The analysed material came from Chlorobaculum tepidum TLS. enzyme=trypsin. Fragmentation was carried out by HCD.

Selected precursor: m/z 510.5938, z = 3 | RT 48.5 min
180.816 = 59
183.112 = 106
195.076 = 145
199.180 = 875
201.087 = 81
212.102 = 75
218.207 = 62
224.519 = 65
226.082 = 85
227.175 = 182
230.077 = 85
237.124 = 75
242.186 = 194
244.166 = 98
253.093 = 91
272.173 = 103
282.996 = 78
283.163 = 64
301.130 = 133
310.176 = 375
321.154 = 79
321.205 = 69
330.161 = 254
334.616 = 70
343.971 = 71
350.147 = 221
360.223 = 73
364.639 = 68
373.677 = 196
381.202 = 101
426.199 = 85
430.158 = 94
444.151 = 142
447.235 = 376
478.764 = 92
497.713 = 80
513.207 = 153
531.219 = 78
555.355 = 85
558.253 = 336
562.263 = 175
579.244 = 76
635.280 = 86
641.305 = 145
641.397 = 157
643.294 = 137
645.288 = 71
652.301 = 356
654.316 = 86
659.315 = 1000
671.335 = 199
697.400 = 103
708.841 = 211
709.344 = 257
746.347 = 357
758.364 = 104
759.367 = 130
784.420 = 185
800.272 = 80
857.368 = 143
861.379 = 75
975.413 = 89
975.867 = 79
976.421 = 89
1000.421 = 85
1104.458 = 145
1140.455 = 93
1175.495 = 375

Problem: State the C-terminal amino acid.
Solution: Lysine, K.

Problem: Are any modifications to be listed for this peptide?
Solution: No, there is none to report.

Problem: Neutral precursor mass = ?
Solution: Take the m/z, subtract 1.00728, multiply what remains by 3, and you get 1528.760 Da.

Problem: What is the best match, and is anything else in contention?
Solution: {"ILKAENDSPDHYK": 0.99}

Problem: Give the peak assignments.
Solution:
199.180 → a2
201.087 → internal-AE
227.175 → b2
230.077 → internal-ND
242.186 → internal-LK
253.093 → internal-DH
301.130 → internal-HY
310.176 → y2
321.154 → y5-H2O++
330.161 → y5++
350.147 → internal-PDH
373.677 → y6++
430.158 → internal-AEND
447.235 → y3
513.207 → internal-PDHY
555.355 → b5
562.263 → y4
579.244 → y10-H2O++
641.305 → y5-H2O
643.294 → y11-H2O++
652.301 → y11++
659.315 → y5
708.841 → y12++
709.344 → y12++ isotope
746.347 → y6
784.420 → b7
861.379 → y7
975.413 → y8
976.421 → y8 isotope
1104.458 → y9
1175.495 → y10

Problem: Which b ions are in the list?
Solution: b2, b5 and b7.